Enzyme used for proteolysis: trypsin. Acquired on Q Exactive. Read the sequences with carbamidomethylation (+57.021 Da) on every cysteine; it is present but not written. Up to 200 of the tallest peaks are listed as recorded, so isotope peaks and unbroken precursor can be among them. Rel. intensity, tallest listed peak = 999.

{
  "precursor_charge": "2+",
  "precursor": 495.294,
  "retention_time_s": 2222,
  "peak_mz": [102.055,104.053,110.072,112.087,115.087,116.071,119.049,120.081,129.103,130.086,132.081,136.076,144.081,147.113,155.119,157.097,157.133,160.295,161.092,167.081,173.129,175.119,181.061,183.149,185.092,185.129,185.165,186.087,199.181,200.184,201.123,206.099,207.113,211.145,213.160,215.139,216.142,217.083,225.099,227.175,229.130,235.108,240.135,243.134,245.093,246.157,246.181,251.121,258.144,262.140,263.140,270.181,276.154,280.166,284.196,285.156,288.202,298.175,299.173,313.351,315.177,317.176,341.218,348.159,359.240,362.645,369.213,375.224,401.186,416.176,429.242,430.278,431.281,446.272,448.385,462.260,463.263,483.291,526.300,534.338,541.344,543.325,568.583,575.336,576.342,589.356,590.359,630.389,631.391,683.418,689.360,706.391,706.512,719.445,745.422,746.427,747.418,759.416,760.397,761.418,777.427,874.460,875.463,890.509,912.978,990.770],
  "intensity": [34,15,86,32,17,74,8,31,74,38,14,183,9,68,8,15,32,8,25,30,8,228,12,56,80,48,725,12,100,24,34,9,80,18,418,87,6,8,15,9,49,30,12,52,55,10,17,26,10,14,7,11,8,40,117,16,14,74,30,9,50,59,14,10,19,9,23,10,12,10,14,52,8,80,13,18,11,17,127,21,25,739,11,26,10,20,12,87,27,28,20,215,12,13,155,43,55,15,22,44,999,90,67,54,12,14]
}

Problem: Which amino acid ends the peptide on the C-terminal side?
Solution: Arginine, written R.

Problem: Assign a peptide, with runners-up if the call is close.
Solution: {"VIAYPSIAR": "very strong"}

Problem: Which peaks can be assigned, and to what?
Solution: 112.09: imm R-NH3; 136.08: imm Y; 157.10: int. PS-CO; 157.13: int. IA-CO; 167.08: int. PS-H2O; 173.13: int. SI-CO; 175.12: y1; 185.09: int. PS; 185.13: int. IA; 185.17: a2; 201.12: int. SI; 207.11: int. AY-CO; 213.16: b2; 229.13: y2-NH3; 235.11: int. AY; 246.16: y2; 280.17: int. PSI-H2O; 284.20: b3; 298.18: int. PSI; 359.24: y3; 369.21: int. PSIA; 446.27: y4; 526.30: b5-H2O; 543.33: y5; 689.36: y6-NH3; 706.39: y6; 759.42: y7-H2O; 760.40: y7-NH3; 777.43: y7; 890.51: y8
Probably co-isolated: IEDSIAALR, 2+, precursor 494.28. Ions: 243.13: b2; 288.20: y2; 430.28: y4; 630.39: y6; 745.42: y7; 874.46: y8